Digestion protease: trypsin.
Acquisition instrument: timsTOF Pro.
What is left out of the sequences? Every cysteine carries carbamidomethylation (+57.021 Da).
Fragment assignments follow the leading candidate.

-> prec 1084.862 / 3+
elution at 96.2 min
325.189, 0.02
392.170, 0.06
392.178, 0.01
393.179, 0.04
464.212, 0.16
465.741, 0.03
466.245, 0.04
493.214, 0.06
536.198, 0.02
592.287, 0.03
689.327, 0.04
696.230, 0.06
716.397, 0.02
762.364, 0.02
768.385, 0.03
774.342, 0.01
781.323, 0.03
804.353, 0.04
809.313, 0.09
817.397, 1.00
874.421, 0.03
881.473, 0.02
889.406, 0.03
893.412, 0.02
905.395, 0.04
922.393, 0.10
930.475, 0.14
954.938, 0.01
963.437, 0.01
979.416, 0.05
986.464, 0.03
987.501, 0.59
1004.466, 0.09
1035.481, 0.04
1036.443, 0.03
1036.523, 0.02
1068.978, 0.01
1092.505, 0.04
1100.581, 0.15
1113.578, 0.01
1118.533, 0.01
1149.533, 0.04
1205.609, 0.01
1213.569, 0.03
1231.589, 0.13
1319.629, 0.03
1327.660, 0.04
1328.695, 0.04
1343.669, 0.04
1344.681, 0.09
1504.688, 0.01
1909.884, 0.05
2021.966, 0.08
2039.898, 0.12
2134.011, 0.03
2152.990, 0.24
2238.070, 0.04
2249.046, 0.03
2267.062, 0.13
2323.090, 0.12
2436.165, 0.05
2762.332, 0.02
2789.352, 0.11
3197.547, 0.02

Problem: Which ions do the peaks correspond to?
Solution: 392.170 is y3 +CGR | 493.214 is y4 +T | 592.287 is y5 +V | 817.397 is y7 +PQ | 930.475 is y8 +L | 465.741 is y8++ | 987.501 is y9 +G | 1100.581 is y10 +I | 1328.695 is y12 +DL | 954.938 is y17++ | 2021.966 is y18 +I | 2789.352 is y25 | 393.179 is b3 +TQY | 464.212 is b4 +A | 689.327 is b6 +PQ | 804.353 is b7 +D | 905.395 is b8 +T | 1004.466 is b9 +V | 1231.589 is b11 +NI | 1344.681 is b12 +I | 1504.688 is b13 +C | 2039.898 is b18 | 2152.990 is b19 +L | 2323.090 is b21 +IG | 2436.165 is b22 +L | 986.464 is b9-H2O | 1213.569 is b11-H2O | 1327.660 is b12-NH3 | 2249.046 is b20-NH3 | 325.189 is int PQV

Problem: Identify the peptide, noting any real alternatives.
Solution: {"TQYAPQDTVNIICSEGFDLIGLPQVTCGR": 0.99}

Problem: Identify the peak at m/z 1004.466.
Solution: Ion: b9. m/z: 1004.466. Corresponds to the first 9 residues (TQYAPQDTV), charge 1+.